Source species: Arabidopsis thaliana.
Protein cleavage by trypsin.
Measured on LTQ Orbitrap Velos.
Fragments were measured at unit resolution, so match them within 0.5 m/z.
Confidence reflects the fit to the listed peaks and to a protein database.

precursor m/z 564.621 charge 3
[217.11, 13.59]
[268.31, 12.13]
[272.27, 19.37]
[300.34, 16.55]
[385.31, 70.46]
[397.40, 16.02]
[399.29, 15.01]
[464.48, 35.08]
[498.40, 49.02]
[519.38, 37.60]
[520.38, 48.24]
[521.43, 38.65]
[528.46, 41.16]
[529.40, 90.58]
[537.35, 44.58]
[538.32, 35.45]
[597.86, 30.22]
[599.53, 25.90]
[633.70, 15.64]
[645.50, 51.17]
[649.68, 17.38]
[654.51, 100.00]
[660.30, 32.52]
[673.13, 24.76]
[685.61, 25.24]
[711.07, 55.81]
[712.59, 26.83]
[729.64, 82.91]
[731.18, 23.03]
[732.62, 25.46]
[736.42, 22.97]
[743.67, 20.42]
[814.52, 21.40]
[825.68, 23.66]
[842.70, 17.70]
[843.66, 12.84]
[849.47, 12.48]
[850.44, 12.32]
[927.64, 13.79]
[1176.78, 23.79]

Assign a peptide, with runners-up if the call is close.
SELDQYLDETLLPR
Match probability: 99%

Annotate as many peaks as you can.
y2 = 272.27; y3 = 385.31; y4 = 498.40; y5 = 599.53; y5^2+ = 300.34; b2 = 217.11; b6 = 736.42; b7 = 849.47; b10^2+ = 597.86; b11^2+ = 654.51; b12^2+ = 711.07; y11-H2O^2+ = 673.13; b11-H2O^2+ = 645.50

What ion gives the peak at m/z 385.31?
The peak at m/z 385.31 is the ion y3, which here means the last 3 residues (LPR), charge 1+.

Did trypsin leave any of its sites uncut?
No, none.